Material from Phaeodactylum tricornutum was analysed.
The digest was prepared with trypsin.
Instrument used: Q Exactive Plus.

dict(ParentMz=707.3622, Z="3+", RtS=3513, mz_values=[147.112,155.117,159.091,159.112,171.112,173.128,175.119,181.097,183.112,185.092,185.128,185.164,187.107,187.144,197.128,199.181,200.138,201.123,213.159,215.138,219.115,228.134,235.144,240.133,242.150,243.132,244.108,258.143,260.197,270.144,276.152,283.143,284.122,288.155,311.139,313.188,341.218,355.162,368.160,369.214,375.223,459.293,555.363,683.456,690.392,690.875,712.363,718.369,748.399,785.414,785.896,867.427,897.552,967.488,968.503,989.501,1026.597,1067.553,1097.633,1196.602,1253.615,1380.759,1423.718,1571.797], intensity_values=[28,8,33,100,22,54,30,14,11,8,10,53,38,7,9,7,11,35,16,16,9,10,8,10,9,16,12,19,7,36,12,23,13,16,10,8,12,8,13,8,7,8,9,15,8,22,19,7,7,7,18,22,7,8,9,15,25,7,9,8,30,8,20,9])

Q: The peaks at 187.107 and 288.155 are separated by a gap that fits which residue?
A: The step is 101.048; threonine (T) has residue mass 101.048 and matches it.

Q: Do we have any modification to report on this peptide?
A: No modification to report.

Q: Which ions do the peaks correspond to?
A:
147.112	y1
159.112	a2
187.107	b2
228.134	internal GIG
258.143	y2-H2O
270.144	b3-H2O
276.152	y2
288.155	b3
368.160	internal YFG
369.214	b4-H2O
375.223	y3
712.363	y12++
718.369	b13++
785.896	y13++
867.427	y14++
967.488	y16++
1067.553	y8
1196.602	y9
1253.615	y10
1423.718	y12

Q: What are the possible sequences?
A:
1) SVTVYFGIGEERPFYVEK: 0.99

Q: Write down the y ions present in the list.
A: y1, y2, y3, y8, y9, y10, y12, y13, y14 and y16.

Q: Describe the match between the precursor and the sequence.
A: Theory gives m/z 707.3615; the error is then +1.0 ppm.

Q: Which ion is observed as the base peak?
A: m/z 159.112 is identified as a2, representing the first 2 residues (SV), charge 1+, minus CO.